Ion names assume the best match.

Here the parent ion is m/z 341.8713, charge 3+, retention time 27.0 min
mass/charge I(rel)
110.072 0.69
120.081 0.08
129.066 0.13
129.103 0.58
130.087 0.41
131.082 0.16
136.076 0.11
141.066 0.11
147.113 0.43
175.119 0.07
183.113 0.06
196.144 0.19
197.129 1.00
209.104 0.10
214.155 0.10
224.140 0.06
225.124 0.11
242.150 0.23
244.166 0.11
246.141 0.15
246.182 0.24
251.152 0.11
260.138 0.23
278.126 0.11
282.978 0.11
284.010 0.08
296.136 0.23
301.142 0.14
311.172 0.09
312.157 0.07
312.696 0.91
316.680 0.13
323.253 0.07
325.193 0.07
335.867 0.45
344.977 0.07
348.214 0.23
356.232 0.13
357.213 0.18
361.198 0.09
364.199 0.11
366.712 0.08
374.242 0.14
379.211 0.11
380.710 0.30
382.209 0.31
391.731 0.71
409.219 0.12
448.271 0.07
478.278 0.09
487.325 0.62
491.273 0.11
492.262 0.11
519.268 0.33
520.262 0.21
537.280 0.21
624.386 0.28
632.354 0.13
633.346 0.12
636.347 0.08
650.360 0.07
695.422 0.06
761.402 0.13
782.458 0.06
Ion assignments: 147.113 = y1 +K, 246.182 = y2 +V, 374.242 = y3 +Q, 487.325 = y4 +L, 244.166 = y4++, 624.386 = y5 +H, 312.696 = y5++, 695.422 = y6 +A, 348.214 = y6++, 782.458 = y7 +S, 391.731 = y7++, 448.271 = y8++ +L, 242.150 = b2 +QL, 537.280 = b5 +SAH, 650.360 = b6 +L, 129.103 = y1-H2O, 130.087 = y1-NH3, 356.232 = y3-H2O, 357.213 = y3-NH3, 224.140 = b2-H2O, 225.124 = b2-NH3, 311.172 = b3-H2O, 312.157 = b3-NH3, 382.209 = b4-H2O, 519.268 = b5-H2O, 260.138 = b5-H2O++, 632.354 = b6-H2O, 316.680 = b6-H2O++, 761.402 = b7-NH3, 380.710 = b7-H2O++, 214.155 = a2, 335.867 = p-H2O+++, 209.104 = internal AH, 251.152 = internal HL, 278.126 = internal SAH-H2O, 296.136 = internal SAH, 379.211 = internal HLQ, 409.219 = internal LSAH, 478.278 = internal HLQV, 110.072 = imm H
Interpretation: QLSAHLQVK (confidence 99%)
Elemental formula: C45H78N14O13; Monoisotopic mass: 1022.5873 Da; Protein: Lysosome-associated membrane glycoprotein 3 (LAMP3, Q9UQV4); Neutral mass: 1022.592 Da; Stretches of unproven order: none

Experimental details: Sample from Homo sapiens. Spectra were acquired by HCD fragmentation.